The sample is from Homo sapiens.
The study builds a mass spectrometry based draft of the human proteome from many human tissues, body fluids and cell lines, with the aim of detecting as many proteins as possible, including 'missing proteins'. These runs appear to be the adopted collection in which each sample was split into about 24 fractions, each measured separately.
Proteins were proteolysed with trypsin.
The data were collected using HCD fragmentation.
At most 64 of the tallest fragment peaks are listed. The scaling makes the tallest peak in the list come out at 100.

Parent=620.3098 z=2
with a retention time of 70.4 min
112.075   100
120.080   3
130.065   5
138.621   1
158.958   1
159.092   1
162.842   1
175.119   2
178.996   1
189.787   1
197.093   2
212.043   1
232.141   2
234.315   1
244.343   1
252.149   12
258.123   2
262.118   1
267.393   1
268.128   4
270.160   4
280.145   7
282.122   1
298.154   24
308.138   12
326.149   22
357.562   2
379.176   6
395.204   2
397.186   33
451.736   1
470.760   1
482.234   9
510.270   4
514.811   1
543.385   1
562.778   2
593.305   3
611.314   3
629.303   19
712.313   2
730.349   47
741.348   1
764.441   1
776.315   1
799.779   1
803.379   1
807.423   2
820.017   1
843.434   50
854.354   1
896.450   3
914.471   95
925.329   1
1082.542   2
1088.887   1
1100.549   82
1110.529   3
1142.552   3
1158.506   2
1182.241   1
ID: [Acetyl]-PWALTFSYGR
Confidence: 99%
Close rivals: none in contention
Modifications: acetylation on the N-terminus
Formula: C60H82N14O15
Precursor error: -2.7 ppm
Backbone bonds with an ion: 9 of 9
Observed mass: 1238.605 Da
Order taken from the database: none
Fragment assignments: a1+ = 112.075; immonium F = 120.080; immonium W = 159.092; y1+ = 175.119; y2+ = 232.141; WA internal = 258.123; a2+ = 298.154; b2-H2O+ = 308.138; b2+ = 326.149; b3-H2O+ = 379.176; y3+ = 395.204; b3+ = 397.186; y4+ = 482.234; b4+ = 510.270; b5-H2O+ = 593.305; b5+ = 611.314; y5+ = 629.303; y6+ = 730.349; y7+ = 843.434; y8+ = 914.471; y9-H2O+ = 1082.542; y9+ = 1100.549